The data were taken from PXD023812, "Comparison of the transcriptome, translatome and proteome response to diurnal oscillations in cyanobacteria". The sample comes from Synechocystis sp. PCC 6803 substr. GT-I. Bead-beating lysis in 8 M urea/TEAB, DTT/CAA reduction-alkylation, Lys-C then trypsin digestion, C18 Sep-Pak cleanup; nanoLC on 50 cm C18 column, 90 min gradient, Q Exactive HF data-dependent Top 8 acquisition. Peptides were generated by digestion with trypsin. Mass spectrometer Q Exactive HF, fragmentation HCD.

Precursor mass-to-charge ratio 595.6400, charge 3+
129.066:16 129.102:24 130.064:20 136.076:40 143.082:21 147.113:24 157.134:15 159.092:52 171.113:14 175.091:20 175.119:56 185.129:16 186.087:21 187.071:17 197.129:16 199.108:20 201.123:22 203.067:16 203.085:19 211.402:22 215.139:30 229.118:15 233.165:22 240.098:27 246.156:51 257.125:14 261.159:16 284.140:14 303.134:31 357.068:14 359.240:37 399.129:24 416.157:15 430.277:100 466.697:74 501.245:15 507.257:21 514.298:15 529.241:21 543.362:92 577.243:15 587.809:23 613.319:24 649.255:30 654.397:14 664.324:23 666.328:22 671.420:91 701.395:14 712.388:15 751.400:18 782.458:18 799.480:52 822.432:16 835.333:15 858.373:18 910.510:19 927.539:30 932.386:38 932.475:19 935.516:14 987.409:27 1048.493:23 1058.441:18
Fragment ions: 159.092 [imm W] | 175.119 [y1] | 246.156 [y2] | 359.240 [y3] | 416.157 [b4] | 430.277 [y4] | 501.245 [a5] | 529.241 [b5] | 543.362 [y5] | 654.397 [y6-NH3] | 671.420 [y6] | 782.458 [y7-NH3] | 799.480 [y7] | 858.373 [b9] | 910.510 [y8-NH3] | 927.539 [y8]
Likeliest peptide: WGGDLSGGQQQQLAIAR
Reliability: confident, 99%
Other possibilities: none
Chemical formula: C76H121N25O25; Monoisotopic mass: 1783.8965 Da; Explained intensity: 40%; Taxon: Synechocystis sp.; Order taken from the database: W1-D4, S6-Q9